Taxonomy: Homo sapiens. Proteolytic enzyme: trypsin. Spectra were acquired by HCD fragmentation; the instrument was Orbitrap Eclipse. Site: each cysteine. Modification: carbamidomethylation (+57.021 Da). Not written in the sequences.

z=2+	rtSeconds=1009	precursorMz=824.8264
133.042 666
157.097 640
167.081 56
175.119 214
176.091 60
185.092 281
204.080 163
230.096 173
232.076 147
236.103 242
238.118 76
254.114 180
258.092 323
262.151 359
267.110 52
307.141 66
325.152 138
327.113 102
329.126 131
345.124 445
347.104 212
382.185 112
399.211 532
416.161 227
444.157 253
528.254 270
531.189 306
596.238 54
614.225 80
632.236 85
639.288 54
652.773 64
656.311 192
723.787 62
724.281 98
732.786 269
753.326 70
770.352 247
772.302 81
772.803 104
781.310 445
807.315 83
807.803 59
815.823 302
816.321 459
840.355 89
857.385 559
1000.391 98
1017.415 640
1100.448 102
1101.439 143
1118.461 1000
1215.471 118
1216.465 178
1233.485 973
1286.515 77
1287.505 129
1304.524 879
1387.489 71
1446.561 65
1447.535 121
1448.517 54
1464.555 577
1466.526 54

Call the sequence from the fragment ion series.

Since the precursor at m/z 824.8264 has charge 2+, its neutral mass is 1647.638 Da.

y ladder from the C-terminus, baseline water + proton = 19.018:
y1 175.119: +156.101 = R
y2 262.151: +87.032 = S
y3 399.211: +137.060 = H
y4 528.254: +129.043 = E
y5 656.311: +128.057 = Q
y6 770.352: +114.041 = N
y7 857.385: +87.033 = S
y8 1017.415: +160.030 = C(+57.02)
y9 1118.461: +101.046 = T
y10 1233.485: +115.024 = D
y11 1304.524: +71.039 = A
y12 1464.555: +160.031 = C(+57.02)
Taking the last y ion from MH+ leaves 184.09 = maybe P + S; order not shown

b series (read from the N-terminus; start 1.007, a proton):
b2 185.092: +184.085 = maybe P + S; order not shown
b3 345.124: +160.032 = C(+57.02)
b4 416.161: +71.037 = A
b5 531.189: +115.028 = D
b6 632.236: +101.047 = T
b? 1387.489: +755.253 = a stretch of undetermined residues
From the last b ion to the whole peptide (MH+, less water): 243.15 = maybe R + S; order not shown

Putting the steps together: <gap 184.085>CADTCSNQEHSR. This is not a full sequence.

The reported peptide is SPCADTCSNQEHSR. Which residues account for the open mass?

Gap 184.085 -> SP (184.085)
Calculated mass 1647.637 Da; observed 1647.638 Da.

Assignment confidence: 99%
Fragment assignments: {"133.04": "C(cam) immonium", "157.10": "a2", "167.08": "b2-18", "175.12": "y1", "185.09": "b2", "204.08": "int(CA-28)", "230.10": "int(PC-28)", "232.08": "int(CA)", "258.09": "int(PC)", "262.15": "y2", "267.11": "int(EH)", "327.11": "b3-18", "329.13": "int(PCA)", "345.12": "b3", "347.10": "int(CAD)", "382.19": "y3-17", "399.21": "y3", "416.16": "b4", "444.16": "int(PCAD)", "528.25": "y4", "531.19": "b5", "614.23": "b6-18", "632.24": "b6", "639.29": "y5-17", "652.77": "y11^2", "656.31": "y5", "723.79": "y12-18^2", "724.28": "y12-17^2", "732.79": "y12^2", "753.33": "y6-17", "770.35": "y6", "772.30": "y13-18^2", "772.80": "y13-17^2", "781.31": "y13^2", "815.82": "parent-18^2", "816.32": "parent-17^2", "840.36": "y7-17", "857.39": "y7", "1000.39": "y8-17", "1017.42": "y8", "1100.45": "y9-18", "1101.44": "y9-17", "1118.46": "y9", "1215.47": "y10-18", "1216.47": "y10-17", "1233.49": "y10", "1286.52": "y11-18", "1287.51": "y11-17", "1304.52": "y11", "1387.49": "b12", "1446.56": "y12-18", "1447.54": "y12-17", "1464.56": "y12"}